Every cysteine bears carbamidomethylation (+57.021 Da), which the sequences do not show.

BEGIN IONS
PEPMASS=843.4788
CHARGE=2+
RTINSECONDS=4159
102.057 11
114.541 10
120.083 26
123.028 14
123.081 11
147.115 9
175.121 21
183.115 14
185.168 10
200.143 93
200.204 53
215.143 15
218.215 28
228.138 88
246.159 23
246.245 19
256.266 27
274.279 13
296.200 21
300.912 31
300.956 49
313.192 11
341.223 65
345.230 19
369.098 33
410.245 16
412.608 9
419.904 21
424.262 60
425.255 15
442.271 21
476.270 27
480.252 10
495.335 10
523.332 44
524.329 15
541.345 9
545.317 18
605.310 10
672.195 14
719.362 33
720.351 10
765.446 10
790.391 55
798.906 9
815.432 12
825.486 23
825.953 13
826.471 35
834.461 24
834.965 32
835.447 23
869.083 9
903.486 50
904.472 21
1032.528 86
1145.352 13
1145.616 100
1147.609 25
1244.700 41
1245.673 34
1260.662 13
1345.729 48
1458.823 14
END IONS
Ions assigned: y1 +R 175.121; y2 +A 246.159; y3 +V 345.230; y4 +M 476.270; y5 +E 605.310; y6 +N 719.362; y7 +A 790.391; y8 +L 903.486; y9 +E 1032.528; y10 +L 1145.616; y12 +TV 1345.729; y13 +L 1458.823; b2 +NL 228.138; b3 +L 341.223; b4 +T 442.271; b5 +V 541.345; b4-H2O 424.262; b5-H2O 523.332; a2 200.143; precursor-NH3++ 834.965; LT internal 215.143; imm E 102.057
ID: NLLTVLELANEMVAR [firm, 99%]
PTMs: none | Theoretical neutral mass: 1684.9182 Da | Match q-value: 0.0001 | Protein's organism: Brochothrix thermosphacta | Measured neutral mass: 1684.943 Da | Order not shown by the fragments: N1-L2

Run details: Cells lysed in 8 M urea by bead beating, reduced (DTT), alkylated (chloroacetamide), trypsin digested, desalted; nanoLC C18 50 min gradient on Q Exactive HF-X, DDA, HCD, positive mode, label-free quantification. The sample: material: bacterial cells; medium: meat simulation medium; time: exponential growth phase. The digesting enzyme was trypsin. These are HCD spectra acquired on Q Exactive HF-X.